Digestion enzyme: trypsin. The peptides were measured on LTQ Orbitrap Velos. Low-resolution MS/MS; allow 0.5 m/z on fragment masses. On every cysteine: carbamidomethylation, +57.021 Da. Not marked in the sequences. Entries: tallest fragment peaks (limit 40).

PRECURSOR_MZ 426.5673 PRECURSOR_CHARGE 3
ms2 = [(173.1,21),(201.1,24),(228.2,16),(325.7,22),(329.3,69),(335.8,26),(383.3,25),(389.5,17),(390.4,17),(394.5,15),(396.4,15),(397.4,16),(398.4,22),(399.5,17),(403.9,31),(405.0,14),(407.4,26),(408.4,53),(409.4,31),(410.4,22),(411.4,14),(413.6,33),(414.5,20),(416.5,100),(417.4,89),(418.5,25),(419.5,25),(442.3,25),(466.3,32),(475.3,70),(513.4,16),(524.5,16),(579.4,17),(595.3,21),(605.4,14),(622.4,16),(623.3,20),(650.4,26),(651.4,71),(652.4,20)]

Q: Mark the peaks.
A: y3 +PGR at 329.3, y4 +L at 442.3, y5 +A at 513.4, b5 at 579.4, b6 +A at 650.4, b6^2+ at 325.7, b7^2+ +D at 383.3, b9^2+ +AL at 475.3, b9-H2O^2+ at 466.3

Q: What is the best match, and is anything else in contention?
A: HLVTQADALPGR
Conf.: 99%